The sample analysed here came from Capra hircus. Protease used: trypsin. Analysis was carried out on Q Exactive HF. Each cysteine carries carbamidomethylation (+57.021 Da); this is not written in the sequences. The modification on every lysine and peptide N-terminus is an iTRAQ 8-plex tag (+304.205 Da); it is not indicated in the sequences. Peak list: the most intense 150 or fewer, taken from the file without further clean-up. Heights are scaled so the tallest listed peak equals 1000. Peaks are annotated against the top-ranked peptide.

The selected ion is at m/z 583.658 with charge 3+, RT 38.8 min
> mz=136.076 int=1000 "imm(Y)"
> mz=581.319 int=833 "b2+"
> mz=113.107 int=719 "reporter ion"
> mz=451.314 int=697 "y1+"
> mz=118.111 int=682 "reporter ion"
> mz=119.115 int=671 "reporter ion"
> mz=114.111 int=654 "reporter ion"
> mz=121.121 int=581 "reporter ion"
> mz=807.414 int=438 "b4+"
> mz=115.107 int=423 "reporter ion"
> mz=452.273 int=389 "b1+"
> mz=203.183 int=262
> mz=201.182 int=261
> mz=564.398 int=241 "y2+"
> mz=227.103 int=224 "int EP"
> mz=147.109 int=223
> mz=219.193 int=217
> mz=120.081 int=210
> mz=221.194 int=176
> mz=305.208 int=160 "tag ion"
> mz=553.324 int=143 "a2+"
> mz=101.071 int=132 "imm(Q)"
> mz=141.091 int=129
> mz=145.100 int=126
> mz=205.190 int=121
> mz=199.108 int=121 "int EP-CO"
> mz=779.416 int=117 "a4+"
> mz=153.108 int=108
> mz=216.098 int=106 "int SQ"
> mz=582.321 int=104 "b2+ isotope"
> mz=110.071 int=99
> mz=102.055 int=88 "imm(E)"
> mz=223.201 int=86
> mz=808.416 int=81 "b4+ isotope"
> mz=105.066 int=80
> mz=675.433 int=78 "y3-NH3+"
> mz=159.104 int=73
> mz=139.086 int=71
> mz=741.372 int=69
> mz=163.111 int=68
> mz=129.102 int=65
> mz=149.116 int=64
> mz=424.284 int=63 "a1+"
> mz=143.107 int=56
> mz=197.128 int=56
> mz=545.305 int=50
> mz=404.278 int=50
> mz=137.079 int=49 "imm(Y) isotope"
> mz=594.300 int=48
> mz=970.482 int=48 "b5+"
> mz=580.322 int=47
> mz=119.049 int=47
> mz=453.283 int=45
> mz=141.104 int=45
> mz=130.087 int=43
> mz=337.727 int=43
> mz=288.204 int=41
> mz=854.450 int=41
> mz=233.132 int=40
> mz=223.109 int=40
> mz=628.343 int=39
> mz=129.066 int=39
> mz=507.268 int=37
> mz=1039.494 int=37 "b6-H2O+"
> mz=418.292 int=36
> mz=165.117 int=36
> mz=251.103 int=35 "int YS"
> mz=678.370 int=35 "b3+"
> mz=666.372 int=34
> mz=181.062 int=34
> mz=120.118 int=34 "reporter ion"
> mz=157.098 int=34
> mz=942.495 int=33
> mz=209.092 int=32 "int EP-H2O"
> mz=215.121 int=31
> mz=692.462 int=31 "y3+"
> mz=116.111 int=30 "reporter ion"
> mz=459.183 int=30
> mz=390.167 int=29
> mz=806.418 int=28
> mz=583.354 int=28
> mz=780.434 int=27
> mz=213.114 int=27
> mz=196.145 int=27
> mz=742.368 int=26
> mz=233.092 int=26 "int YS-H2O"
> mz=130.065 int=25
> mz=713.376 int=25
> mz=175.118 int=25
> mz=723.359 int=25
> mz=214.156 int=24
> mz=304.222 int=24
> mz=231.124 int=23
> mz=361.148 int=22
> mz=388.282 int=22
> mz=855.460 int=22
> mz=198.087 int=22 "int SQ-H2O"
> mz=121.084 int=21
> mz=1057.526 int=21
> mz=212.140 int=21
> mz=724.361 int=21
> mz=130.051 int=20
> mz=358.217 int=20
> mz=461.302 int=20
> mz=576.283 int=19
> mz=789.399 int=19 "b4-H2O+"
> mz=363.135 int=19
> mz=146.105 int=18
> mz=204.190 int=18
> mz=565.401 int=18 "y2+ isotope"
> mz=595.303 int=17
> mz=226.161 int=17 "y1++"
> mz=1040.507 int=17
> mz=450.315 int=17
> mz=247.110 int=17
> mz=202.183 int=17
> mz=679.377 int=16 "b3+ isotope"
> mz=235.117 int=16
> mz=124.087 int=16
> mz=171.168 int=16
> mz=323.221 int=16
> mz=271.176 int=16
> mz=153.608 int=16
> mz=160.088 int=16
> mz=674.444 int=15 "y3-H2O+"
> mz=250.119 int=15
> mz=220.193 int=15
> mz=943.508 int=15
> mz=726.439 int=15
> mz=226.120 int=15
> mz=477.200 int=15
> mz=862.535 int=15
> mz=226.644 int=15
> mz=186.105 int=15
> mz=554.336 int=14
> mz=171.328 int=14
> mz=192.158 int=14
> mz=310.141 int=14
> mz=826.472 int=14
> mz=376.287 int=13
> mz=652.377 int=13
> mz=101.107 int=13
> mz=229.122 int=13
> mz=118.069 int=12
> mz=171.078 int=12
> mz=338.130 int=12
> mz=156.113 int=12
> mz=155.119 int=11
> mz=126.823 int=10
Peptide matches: {"FEPEYSQIK": "high, 99%"}
Chemical formula: C67[13C]14H125N17[15N]2O23
Monoisotopic mass: 1747.9606 Da
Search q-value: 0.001
Residues the ladder does not order: none